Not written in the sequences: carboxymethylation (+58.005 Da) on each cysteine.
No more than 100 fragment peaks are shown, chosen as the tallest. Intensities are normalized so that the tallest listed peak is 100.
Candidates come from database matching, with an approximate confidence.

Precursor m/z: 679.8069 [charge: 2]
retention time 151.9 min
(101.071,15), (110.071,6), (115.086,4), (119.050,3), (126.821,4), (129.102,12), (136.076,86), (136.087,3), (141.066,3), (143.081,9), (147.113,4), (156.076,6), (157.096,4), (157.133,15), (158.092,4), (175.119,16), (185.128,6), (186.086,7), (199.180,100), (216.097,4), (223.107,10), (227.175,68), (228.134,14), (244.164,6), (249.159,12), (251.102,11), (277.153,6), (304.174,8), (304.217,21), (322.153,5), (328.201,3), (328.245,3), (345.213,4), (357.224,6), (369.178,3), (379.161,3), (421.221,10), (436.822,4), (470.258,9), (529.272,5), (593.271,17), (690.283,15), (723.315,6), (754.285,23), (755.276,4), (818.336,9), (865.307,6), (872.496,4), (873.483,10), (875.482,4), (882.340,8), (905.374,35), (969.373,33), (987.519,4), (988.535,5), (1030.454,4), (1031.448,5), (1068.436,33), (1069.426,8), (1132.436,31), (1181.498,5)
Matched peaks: 175.12 y1; 322.15 y2; 421.22 y3; 593.27 y5; 754.29 y6; 882.34 y7; 969.37 y8; 1132.44 y9; 227.18 b2; 158.09 y1-NH3; 357.22 y3-CH4SO; 529.27 y5-CH4SO; 690.28 y6-CH4SO; 865.31 y7-NH3; 905.37 y8-CH4SO; 1068.44 y9-CH4SO; 199.18 a2; 216.10 int SQ; 223.11 int YS-CO; 249.16 int LY-CO; 251.10 int YS; 277.15 int LY; 379.16 int YSQ; 101.07 Imm-Q; 136.08 Imm-Y
Candidate peptides:
#1 ILYSQCGDVM[Oxidation]R (near certain, 99%)
Modifications: oxidation on M10 | Calculated mass: 1357.6006 Da | Intensity explained: 71% | Cleavages seen: 8 of 10 | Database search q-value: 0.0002 | Order not fixed by the main ion series: G7-D8

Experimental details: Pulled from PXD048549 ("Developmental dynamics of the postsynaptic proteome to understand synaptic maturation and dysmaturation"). Species listed for the study: Callithrix jacchus and Mus musculus. Conditions of this sample: health: normal; time: adult; extract: postsynaptic density fraction. Digestion protease: trypsin. Instrument: Q Exactive HF-X; fragmentation: HCD.